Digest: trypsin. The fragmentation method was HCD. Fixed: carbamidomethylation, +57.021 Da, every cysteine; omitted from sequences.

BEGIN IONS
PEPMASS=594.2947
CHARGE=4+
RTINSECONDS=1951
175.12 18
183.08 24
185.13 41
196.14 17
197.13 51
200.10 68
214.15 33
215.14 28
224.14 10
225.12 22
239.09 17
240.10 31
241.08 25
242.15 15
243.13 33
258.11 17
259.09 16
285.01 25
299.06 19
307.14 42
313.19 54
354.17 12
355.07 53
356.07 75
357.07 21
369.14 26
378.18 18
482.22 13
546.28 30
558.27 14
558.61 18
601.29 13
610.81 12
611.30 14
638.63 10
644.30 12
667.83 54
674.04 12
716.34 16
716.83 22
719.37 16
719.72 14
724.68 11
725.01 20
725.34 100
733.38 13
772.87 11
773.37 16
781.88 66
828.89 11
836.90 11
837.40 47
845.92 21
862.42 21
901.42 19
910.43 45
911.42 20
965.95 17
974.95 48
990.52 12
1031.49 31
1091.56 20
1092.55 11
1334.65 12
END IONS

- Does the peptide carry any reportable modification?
  None to report.

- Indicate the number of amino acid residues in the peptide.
  A total of 20 residues.

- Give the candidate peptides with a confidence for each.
  IAQLEEQLDNETKERQAACK
Match confidence: confident, 99%

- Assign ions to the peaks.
  y12^2 (725.34) | internal AQ (200.10) | y13^2 (781.88) | b3 (313.19) | y11^2 (667.83) | y16^2 (974.95) | y14-NH3^2 (837.40) | y15^2 (910.43) | y2 (307.14) | b2 (185.13) | internal QL-CO (214.15) | internal LE (243.13) | internal EQ-H2O (240.10) | y17^2 (1031.49) | y9^2 (546.28) | internal LE-CO (215.14) | internal EE-H2O (241.08) | y12-NH3^2 (716.83) | internal LE-H2O (225.12) | y7 (862.42) | y14^2 (845.92) | y9 (1091.56) | y15-H2O^2 (901.42) | y3 (378.18) | internal EQ (258.11) | y16-H2O^2 (965.95) | internal EE (259.09) | y13-NH3^2 (773.37) | y6-NH3 (716.34) | internal QL (242.15) | y6 (733.38) | y11 (1334.65) | y10^2 (610.81) | y8 (990.52) | y13-H2O^2 (772.87) | y14-H2O^2 (836.90)

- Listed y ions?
  y2, y3, y6, y7, y8, y9, y10, y11, y12, y13, y14, y15, y16 and y17.

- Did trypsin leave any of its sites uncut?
  No cut occurred after K13 and R15, so the count is 2.